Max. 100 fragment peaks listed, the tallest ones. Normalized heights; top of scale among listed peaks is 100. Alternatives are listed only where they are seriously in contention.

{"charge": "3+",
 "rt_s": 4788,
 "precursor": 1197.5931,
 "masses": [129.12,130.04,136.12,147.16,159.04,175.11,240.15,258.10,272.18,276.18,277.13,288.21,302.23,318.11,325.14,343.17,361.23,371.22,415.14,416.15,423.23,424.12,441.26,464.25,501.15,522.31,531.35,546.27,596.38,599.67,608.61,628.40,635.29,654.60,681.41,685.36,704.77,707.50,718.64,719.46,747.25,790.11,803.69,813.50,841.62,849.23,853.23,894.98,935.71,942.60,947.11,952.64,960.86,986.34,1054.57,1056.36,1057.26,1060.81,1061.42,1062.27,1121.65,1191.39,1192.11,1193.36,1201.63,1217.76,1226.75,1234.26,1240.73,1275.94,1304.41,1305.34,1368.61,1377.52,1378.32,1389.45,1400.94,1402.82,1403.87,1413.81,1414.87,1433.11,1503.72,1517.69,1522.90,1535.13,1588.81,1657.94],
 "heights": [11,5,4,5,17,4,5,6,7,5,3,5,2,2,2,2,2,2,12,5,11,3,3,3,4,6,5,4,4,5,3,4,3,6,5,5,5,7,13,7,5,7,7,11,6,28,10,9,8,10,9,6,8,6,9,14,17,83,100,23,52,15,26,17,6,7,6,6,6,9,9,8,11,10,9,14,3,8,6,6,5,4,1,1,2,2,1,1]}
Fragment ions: 147.16 y(1) | 276.18 y(2) | 423.23 y(3) | 522.31 y(4) | 685.36 y(5) | 343.17 y(5)++ | 813.50 y(6) | 935.71 y(15)++ | 1377.52 y(24)++ | 415.14 b(3) | 546.27 b(4) | 1226.75 b(21)++ | 1389.45 b(24)++ | 129.12 y(1)-H2O | 258.10 y(2)-H2O | 1054.57 b(18)-H2O++ | 1121.65 y(28)+++ or y(9)-NH3 | 1368.61 y(24)-H2O++ or y(24)-NH3++ | 1191.39 p-H2O+++ | 136.12 Imm-Y | 159.04 Imm-W | 424.12 y(3) iso1
Peptide call: LDWMYQGPGGMVNRDEYLLGRPIDKYVFEK isolated at M+1 (prob. 85%)
Elemental formula: C164H245N41O46S2
Theoretical neutral mass: 3588.7534 Da
Explained intensity: 27%
Cleavages seen: 11 of 29
Species: Mus musculus
Observed mass: 3589.757 Da (M+1 peak)
Order not shown by the fragments: L1-W3, Y5-Q6, G7-D15, E16-R21, P22-D24

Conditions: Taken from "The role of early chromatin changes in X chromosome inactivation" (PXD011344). Sample organism: Mus musculus. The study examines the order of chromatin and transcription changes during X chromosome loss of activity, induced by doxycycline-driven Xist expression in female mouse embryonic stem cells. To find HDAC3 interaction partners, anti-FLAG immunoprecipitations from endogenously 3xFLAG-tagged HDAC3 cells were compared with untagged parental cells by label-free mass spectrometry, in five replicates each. Experimental condition: strain: TX1072 female embryonic stem cell line or derived clone; material: embryonic stem cell nuclear extract; extract: anti-FLAG immunoprecipitation, on-bead digest. The enzyme used for digestion was trypsin. Recorded with HCD fragmentation (instrument: Orbitrap Fusion). Fragment m/z values are accurate only to about 0.5.